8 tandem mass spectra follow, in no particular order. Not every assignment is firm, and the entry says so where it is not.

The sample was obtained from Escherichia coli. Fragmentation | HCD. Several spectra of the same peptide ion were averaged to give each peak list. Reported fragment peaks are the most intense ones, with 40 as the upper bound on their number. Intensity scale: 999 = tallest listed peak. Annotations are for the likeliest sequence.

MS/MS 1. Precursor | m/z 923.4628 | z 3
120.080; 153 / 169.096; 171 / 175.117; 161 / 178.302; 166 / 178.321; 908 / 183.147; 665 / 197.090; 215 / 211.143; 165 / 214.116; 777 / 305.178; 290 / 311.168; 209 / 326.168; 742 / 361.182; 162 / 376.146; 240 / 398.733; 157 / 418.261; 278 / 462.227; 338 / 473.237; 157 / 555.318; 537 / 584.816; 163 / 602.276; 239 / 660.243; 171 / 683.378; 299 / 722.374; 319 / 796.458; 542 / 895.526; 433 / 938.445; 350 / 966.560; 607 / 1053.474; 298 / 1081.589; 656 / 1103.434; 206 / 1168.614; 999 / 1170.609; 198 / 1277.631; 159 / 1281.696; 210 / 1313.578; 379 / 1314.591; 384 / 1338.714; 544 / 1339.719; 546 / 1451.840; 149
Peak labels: 305.178 y(3) +ASK, 418.261 y(4) +L, 555.318 y(5) +H, 683.378 y(6) +Q, 796.458 y(7) +L, 398.733 y(7)^2+, 895.526 y(8) +V, 966.560 y(9) +A, 1081.589 y(10) +N(deam), 1168.614 y(11) +S, 584.816 y(11)^2+, 1281.696 y(12) +L, 1338.714 y(13) +G, 214.116 b(2) +VN, 311.168 b(3) +P, 197.090 b(2)-NH3, 183.147 PI-CO internal, 211.143 PI internal, 326.168 PID internal, 473.237 PIDF internal, 602.276 PIDFE internal, 120.080 Imm-F, 1339.719 y(13) isotope
Best candidate: VNPIDFEN(deam)SEGNLGLSN(deam)AVLQHLASK [0.50]; else VNPIDFENSEGN(deam)LGLSN(deam)AVLQHLASK [0.45]
The fragments leave the site open.

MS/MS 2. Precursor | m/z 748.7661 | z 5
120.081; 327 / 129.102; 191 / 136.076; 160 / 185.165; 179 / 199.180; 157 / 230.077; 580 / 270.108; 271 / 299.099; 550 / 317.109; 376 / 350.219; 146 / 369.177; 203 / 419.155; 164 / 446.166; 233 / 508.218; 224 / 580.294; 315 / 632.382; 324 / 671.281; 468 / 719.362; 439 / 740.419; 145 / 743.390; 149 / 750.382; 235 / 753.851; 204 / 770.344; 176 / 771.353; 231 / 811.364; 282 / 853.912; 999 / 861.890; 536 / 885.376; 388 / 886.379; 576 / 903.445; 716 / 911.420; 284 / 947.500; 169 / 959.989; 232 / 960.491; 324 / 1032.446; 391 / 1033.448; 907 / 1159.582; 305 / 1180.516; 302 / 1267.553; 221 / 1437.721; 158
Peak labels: 632.382 y(5), 947.500 y(7) +WE, 1159.582 y(9) +PD, 580.294 y(9)^2+, 753.851 y(12)^2+ +MTD, 811.364 y(13)^2+ +D, 861.890 y(14)^2+ +T, 911.420 y(15)^2+ +V, 350.219 b(3) +VIH, 1437.721 b(12), 719.362 b(12)^2+, 853.912 b(15)^2+ +PGD, 903.445 b(16)^2+ +V, 959.989 b(17)^2+ +L, 129.102 y(1)-H2O, 185.165 a(2), 270.108 PGD internal, 369.177 PGDV internal, 960.491 b(17)^2+ isotope
Best candidate: VIHDISEMNRIEPGDVLVTDMTDPDWEPIM(ox)KK [0.90]

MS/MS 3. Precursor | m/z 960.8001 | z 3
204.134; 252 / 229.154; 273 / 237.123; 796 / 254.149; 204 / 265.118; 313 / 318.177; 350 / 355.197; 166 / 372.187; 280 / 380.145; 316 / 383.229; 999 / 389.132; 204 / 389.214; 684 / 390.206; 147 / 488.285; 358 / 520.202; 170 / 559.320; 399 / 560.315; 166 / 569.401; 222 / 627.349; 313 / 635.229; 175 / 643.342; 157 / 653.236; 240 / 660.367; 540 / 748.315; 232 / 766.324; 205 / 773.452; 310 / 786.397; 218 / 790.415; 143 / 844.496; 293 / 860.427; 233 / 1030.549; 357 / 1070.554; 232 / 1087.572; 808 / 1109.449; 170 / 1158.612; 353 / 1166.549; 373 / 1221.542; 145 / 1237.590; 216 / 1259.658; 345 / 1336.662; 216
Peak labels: 204.134 y(2) +GK, 318.177 y(3) +N, 389.214 y(4) +A, 488.285 y(5) +V, 559.320 y(6) +A, 660.367 y(7) +T, 773.452 y(8) +L, 844.496 y(9) +A, 1030.549 y(11) +GE, 1087.572 y(12) +G, 1158.612 y(13) +A, 1259.658 y(14) +T, 265.118 b(2) +TY, 380.145 b(3) +D, 653.236 b(6) +SAD, 766.324 b(7) +L, 372.187 y(4)-NH3, 643.342 y(7)-NH3, 1070.554 y(12)-NH3, 520.202 b(5)-H2O, 635.229 b(6)-H2O, 748.315 b(7)-H2O, 237.123 a(2), 389.132 DSAD internal, 560.315 y(6) isotope
Best candidate: TYDSADLN(deam)GGNLQTGLTAGGEALTAVANGK [0.70]; else TYDSADLNGGN(deam)LQTGLTAGGEALTAVANGK [0.30]
The fragments leave the site open.

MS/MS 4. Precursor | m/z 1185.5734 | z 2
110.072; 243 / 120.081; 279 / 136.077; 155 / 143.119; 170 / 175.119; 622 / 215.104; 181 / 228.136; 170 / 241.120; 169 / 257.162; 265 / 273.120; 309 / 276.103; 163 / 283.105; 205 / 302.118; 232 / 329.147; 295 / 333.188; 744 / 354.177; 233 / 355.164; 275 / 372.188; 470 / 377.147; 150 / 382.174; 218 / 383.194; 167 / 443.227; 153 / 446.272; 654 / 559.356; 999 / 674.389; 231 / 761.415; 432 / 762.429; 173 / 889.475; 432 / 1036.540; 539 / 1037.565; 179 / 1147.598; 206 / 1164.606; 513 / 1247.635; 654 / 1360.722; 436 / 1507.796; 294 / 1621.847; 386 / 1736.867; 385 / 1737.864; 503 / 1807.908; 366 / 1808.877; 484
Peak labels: 175.119 y(1) +R, 333.188 y(3) +GT, 446.272 y(4) +L, 559.356 y(5) +I, 674.389 y(6) +D, 761.415 y(7) +S, 889.475 y(8) +Q, 1036.540 y(9) +F, 1164.606 y(10) +Q, 215.104 b(2) +VD, 329.147 b(4) +GG, 1247.635 y(11)-CH4SO, 1360.722 y(12)-CH4SO, 1507.796 y(13)-CH4SO, 1621.847 y(14)-CH4SO, 1736.867 y(15)-CH4SO, 1807.908 y(16)-CH4SO, 382.174 b(5)-H2O, 228.136 GAV internal, 276.103 M(ox)Q internal, 377.147 N(deam)NF internal, 120.081 Imm-F, 762.429 y(7) isotope, 1737.864 y(15)-CH4SO isotope
Best candidate: VDGGAVAN(deam)NFLM(ox)QFQSDILGTR [0.60]; else VDGGAVANN(deam)FLM(ox)QFQSDILGTR [0.40]
The fragments leave the site open.

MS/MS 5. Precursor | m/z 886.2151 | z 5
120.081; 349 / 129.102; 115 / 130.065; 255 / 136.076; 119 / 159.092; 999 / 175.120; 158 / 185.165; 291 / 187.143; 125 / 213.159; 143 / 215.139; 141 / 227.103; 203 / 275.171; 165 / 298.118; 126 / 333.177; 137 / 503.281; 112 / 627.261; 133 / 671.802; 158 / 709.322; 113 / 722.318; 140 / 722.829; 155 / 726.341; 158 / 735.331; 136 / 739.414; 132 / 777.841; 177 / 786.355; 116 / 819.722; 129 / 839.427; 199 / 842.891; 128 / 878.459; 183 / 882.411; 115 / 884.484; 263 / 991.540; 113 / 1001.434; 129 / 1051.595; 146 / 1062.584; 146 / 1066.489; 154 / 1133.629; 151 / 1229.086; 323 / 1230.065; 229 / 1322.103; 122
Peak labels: 175.120 y(1) +R, 735.331 y(5), 1001.434 y(7) +EH, 671.802 y(11)^2+, 722.318 y(12)^2+ +T, 786.355 y(13)^2+ +Q, 842.891 y(14)^2+ +L, 1066.489 y(17)^2+ +FNW, 1229.086 y(20)^2+ +PEV, 819.722 y(20)^3+, 1322.103 y(21)^2+ +W, 213.159 b(2) +VL, 627.261 y(10)-H2O^2+, 777.841 y(13)-NH3^2+, 185.165 a(2), 227.103 PE internal, 120.081 Imm-F, 136.076 Imm-Y, 159.092 Imm-W, 722.829 y(12)^2+ isotope
Best candidate: VLPDN(deam)TQAVIDESSWQWPEVFNWLQTAGNVEHHEMYR [0.85]; else something unlisted [0.15]

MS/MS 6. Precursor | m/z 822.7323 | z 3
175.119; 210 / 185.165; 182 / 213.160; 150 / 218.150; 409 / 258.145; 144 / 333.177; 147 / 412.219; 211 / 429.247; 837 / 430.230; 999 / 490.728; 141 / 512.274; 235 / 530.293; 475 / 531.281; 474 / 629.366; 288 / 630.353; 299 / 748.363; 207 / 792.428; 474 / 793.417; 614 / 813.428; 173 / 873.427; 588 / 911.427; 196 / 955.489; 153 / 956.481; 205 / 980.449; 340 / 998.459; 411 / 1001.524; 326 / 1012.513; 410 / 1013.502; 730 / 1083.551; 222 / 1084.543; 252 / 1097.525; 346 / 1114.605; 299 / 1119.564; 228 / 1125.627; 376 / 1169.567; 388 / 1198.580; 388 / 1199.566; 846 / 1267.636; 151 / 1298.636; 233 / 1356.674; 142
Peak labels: 218.150 y(2) +AK, 333.177 y(3) +N(deam), 430.230 y(4) +P, 531.281 y(5) +T, 630.353 y(6) +V, 793.417 y(7) +Y, 956.481 y(8) +Y, 1013.502 y(9) +G, 1084.543 y(10) +A, 1199.566 y(11) +N(deam), 1298.636 y(12) +V, 748.363 b(6), 911.427 b(7) +Y, 998.459 b(8) +S, 1097.525 b(9) +V, 1267.636 b(11) +AV, 412.219 y(4)-H2O, 980.449 b(8)-H2O, 490.728 b(8)-H2O^2+, 258.145 SVA internal
Best candidate: VKDQNYYSVAVN(deam)AGYYVTPN(deam)AK [0.99]

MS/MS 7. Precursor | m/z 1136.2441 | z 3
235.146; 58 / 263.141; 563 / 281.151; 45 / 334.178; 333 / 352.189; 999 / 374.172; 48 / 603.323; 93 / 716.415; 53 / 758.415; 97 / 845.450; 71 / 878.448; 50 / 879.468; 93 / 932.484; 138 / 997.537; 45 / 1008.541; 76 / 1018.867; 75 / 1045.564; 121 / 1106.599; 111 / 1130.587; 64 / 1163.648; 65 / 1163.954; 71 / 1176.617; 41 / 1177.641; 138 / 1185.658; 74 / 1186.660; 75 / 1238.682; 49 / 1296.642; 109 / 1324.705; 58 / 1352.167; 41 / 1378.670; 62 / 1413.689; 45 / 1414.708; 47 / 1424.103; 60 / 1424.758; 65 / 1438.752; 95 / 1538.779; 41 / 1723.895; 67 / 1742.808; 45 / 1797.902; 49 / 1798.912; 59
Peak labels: 603.323 y(5), 716.415 y(6) +L, 879.468 y(7) +Y, 1106.599 y(9) +VQ, 1177.641 y(10) +A, 1324.705 y(11) +F, 1438.752 y(12) +N, 1723.895 y(15) +DGL, 1414.708 b(13), 1798.912 b(17), 1538.779 y(27)-H2O^2+, 1130.587 precursor-NH3^3+, 334.178 YLG internal
Best candidate: VGGVATYRN(deam)SNFFGLVDGLNFAVQYLGKNER [0.45]; else VGGVATYRNSN(deam)FFGLVDGLNFAVQYLGKNER [0.40]; else VGGVATYRNSNFFGLVDGLN(deam)FAVQYLGKNER [0.05]
The fragments leave the site open.

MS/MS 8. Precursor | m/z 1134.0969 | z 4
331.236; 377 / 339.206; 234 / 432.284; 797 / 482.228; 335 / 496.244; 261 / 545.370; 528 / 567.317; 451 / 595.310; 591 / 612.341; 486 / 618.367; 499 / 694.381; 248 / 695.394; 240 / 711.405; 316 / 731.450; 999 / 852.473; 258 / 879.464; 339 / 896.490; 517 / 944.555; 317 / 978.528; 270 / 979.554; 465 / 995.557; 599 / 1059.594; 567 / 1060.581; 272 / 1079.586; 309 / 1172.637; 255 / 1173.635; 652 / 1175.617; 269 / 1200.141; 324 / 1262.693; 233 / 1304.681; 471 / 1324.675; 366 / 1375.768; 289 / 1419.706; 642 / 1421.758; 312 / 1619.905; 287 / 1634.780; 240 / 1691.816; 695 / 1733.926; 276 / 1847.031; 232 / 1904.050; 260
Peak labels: 331.236 y(3) +LAK, 432.284 y(4) +T, 545.370 y(5) +L, 731.450 y(6) +W, 944.555 y(8) +NV, 1059.594 y(9) +D, 1173.635 y(10) +N, 1304.681 y(11) +M, 1419.706 y(12) +D, 1634.780 y(14) +SQ, 1691.816 y(15) +G, 612.341 b(6), 711.405 b(7) +V, 896.490 b(9) +NA, 995.557 b(10) +V, 482.228 b(5)-NH3, 595.310 b(6)-NH3, 694.381 b(7)-NH3, 879.464 b(9)-NH3, 978.528 b(10)-NH3, 979.554 b(19)-NH3^2+, 1200.141 b(23)-H2O^2+, 339.206 PQL internal, 1060.581 y(9) isotope
Best candidate: VGVENLVNAVPQLKDIAN(deam)VKGEQVVNIGSQDMNDNVWLTLAK [0.55]; else VGVENLVNAVPQLKDIANVKGEQVVN(deam)IGSQDMNDNVWLTLAK [0.30]
The fragments leave the site open.